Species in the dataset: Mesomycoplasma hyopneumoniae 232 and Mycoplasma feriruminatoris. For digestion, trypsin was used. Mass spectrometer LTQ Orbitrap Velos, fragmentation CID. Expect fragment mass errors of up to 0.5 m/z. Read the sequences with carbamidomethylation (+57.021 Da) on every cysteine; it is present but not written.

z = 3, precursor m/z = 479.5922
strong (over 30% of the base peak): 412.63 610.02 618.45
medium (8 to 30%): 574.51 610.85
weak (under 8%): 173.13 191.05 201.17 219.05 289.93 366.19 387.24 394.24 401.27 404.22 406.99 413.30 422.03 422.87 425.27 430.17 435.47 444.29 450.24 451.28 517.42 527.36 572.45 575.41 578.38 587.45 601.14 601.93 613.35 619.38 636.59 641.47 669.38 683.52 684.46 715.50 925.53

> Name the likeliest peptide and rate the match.
AFANALRDQGVKF (high, 99%)

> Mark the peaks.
{"y_4": 450.24, "y_7(2+) +RDQ": 425.27, "y_9(2+) +AL": 517.42, "y_10(2+) +N": 574.51, "y_11(2+) +A": 610.02, "y_12(2+) +F": 683.52, "b_2 +AF": 219.05, "b_8(2+)": 430.17, "a_2": 191.05}

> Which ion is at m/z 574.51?
m/z 574.51 is assigned as y_10(2+), that is, the last 10 residues (NALRDQGVKF), charge 2+.